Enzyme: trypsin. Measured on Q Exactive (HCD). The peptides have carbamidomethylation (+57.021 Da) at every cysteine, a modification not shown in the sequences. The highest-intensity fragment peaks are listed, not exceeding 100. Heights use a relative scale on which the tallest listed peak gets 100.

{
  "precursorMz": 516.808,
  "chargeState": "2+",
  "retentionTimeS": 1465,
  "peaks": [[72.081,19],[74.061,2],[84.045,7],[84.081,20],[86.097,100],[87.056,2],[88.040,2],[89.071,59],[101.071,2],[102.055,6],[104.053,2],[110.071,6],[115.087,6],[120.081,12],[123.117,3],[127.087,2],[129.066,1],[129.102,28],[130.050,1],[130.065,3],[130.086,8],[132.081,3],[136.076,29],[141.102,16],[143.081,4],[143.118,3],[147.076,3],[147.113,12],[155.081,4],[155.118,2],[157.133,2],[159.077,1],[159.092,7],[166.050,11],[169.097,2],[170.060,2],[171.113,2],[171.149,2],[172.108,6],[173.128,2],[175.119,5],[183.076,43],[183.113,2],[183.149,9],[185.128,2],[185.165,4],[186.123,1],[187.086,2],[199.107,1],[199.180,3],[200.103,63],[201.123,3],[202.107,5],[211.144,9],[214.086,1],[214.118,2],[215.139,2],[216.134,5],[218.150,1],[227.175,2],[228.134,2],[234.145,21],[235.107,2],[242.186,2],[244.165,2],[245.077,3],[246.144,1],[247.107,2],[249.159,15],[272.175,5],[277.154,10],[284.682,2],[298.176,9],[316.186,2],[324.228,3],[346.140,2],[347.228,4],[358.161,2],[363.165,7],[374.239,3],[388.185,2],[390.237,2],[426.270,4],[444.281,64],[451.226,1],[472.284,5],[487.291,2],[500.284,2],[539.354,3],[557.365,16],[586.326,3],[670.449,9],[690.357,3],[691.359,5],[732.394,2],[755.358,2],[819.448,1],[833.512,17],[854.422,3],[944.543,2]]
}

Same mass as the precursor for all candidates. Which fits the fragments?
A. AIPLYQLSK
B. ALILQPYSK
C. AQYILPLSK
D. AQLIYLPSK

C - AQYILPLSK.

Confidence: 0.99
Labelled peaks: 84.045 [imm Q-NH3] | 84.081 [imm K-NH3] | 86.097 [imm L/I] | 101.071 [imm Q] | 129.102 [y1-H2O] | 130.086 [y1-NH3] | 136.076 [imm Y] | 147.113 [y1] | 172.108 [a2] | 173.128 [int LS-CO] | 183.076 [b2-NH3] | 183.113 [int LS-H2O] | 183.149 [int LP-CO] | 199.180 [int IL-CO] | 200.103 [b2] | 201.123 [int LS] | 211.144 [int LP] | 216.134 [y2-H2O] | 227.175 [int IL] | 234.145 [y2] | 249.159 [int YI-CO] | 277.154 [int YI] | 298.176 [int PLS] | 324.228 [int ILP] | 346.140 [b3-NH3] | 347.228 [y3] | 363.165 [b3] | 390.237 [int YIL] | 426.270 [y4-H2O] | 444.281 [y4] | 472.284 [y8-H2O++] | 487.291 [int YILP] | 539.354 [y5-H2O] | 557.365 [y5] | 670.449 [y6] | 833.512 [y7] | 944.543 [y8-NH3]